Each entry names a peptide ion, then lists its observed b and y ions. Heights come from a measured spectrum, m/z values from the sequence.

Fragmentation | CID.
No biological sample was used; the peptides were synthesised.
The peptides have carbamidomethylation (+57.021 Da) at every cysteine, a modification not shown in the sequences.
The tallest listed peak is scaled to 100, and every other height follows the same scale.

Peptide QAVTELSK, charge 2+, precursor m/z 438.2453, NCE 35
147.113 12 y1+
200.103 6 b2+
234.145 32 y2+
238.639 1 y4++
289.163 2 y5++
299.171 7 b3+
338.697 31 y6++
347.229 49 y3+
374.216 5 y7++
400.219 2 b4+
476.271 53 y4+
529.262 1 b5+
577.319 100 y5+
642.346 1 b6+
676.388 26 y6+
729.378 2 b7+
747.425 3 y7+

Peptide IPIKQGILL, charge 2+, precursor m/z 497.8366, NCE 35
211.144 5 b2+
226.665 1 b4++
245.186 8 y2+
290.694 1 b5++
319.205 1 b6++
324.228 2 b3+
336.226 1 y6++
358.270 1 y3+
375.747 8 b7++
392.768 2 y7++
415.292 1 y4+
432.289 21 b8++
441.295 100 y8++
452.323 2 b4+
543.350 2 y5+
580.382 1 b5+
637.403 3 b6+
671.445 10 y6+
750.487 18 b7+
784.529 14 y7+
863.571 7 b8+
881.582 8 y8+

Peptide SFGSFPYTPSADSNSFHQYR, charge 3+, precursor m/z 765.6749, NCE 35
235.108 1 b2+
292.129 1 b3+
302.154 1 y4++
338.182 1 y2+
379.161 1 b4+
419.204 1 y6++
466.241 1 y3+
476.225 1 y7++
519.741 1 y8++
526.230 4 b5+
577.255 1 y9++
603.300 1 y4+
612.773 1 y10++
623.282 1 b6+
656.289 1 y11++
704.816 6 y12++
750.368 1 y5+
755.339 2 y13++
786.346 1 b7+
836.871 4 y14++
837.400 4 y6+
885.398 100 y15++
915.392 1 b17++
951.443 1 y7+
958.932 17 y16++
979.421 1 b18++
984.446 1 b9+
1002.448 5 y17++
1030.958 27 y18++
1038.475 1 y8+
1060.953 1 b19++
1071.478 1 b10+
1104.493 1 y19++
1142.515 1 b11+
1153.502 1 y9+
1224.539 1 y10+
1257.542 1 b12+
1311.571 1 y11+
1408.624 1 y12+
1509.672 1 y13+
1545.649 1 b15+

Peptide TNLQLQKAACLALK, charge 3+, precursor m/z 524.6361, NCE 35
147.113 1 y1+
166.121 1 y3++
216.098 11 b2+
222.663 1 y4++
260.197 1 y2+
302.678 1 y5++
329.182 4 b3+
331.234 1 y3+
338.197 1 y6++
373.715 1 y7++
413.743 2 b7++
437.763 16 y8++
444.318 2 y4+
449.261 4 b8++
457.241 3 b4+
484.780 3 b9++
501.792 8 y9++
558.334 15 y10++
564.795 1 b10++
570.325 2 b5+
604.349 10 y5+
621.337 1 b11++
622.363 20 y11++
656.856 3 b12++
675.386 12 y6+
678.905 100 y12++
698.383 3 b6+
713.398 1 b13++
735.927 10 y13++
746.423 6 y7+
826.478 1 b7+
874.518 1 y8+
897.515 1 b8+
968.552 1 b9+
1002.576 1 y9+
1115.661 1 y10+

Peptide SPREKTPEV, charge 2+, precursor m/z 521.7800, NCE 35
185.092 1 b2+
247.129 3 y2+
287.166 1 y5++
299.669 1 b5++
341.193 5 b3+
344.182 77 y3+
350.193 1 b6++
398.719 6 b7++
429.738 5 y7++
445.229 36 y4+
463.241 100 b8++
470.236 8 b4+
478.264 3 y8++
573.324 3 y5+
598.331 60 b5+
699.378 63 b6+
702.367 3 y6+
796.431 1 b7+
858.468 1 y7+
925.474 1 b8+
955.521 1 y8+

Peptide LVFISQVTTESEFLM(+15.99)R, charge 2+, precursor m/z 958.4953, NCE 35
322.154 6 y2+
360.228 7 b3+
435.238 17 y3+
473.312 7 b4+
560.344 5 b5+
565.263 2 y9++
582.307 38 y4+
688.403 14 b6+
711.349 24 y5+
722.343 4 y12++
778.885 3 y13++
787.471 45 b7+
798.381 74 y6+
852.419 32 y14++
888.519 17 b8+
901.953 1 y15++
927.424 49 y7+
989.567 7 b9+
1028.472 37 y8+
1118.609 22 b10+
1129.519 100 y9+
1205.641 10 b11+
1228.588 37 y10+
1334.684 14 b12+
1356.646 15 y11+
1443.678 27 y12+
1481.752 14 b13+
1556.762 3 y13+
1594.836 6 b14+
1703.831 1 y14+
1741.872 6 b15+